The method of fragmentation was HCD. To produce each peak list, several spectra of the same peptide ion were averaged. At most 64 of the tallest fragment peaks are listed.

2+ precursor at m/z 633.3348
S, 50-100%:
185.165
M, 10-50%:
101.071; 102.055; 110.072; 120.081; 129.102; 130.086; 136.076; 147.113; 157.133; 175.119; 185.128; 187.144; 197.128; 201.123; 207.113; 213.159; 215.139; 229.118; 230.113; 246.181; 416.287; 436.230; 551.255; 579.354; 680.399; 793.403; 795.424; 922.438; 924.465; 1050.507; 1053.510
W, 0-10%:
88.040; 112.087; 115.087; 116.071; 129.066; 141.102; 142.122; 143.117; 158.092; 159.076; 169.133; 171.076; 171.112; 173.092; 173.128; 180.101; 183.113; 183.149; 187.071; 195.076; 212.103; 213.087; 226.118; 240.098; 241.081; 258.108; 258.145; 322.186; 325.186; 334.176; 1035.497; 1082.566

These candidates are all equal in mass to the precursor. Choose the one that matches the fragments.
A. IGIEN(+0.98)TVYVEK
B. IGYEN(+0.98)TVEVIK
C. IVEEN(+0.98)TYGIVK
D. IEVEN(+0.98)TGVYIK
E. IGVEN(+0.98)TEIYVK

Best fit: C
Totals of matched b and y ions: 2 for A, 3 for B, 9 for C, 5 for D and 3 for E.

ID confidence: 99%
Ions assigned:
  102.06 immonium E
  129.10 y1-H2O
  130.09 y1-NH3
  136.08 immonium Y
  147.11 y1
  185.17 a2
  213.16 b2
  246.18 y2
  334.18 int YGI
  416.29 y4
  579.35 y5
  680.40 y6
  795.42 y7
  924.47 y8
  1035.50 y9-H2O
  1053.51 y9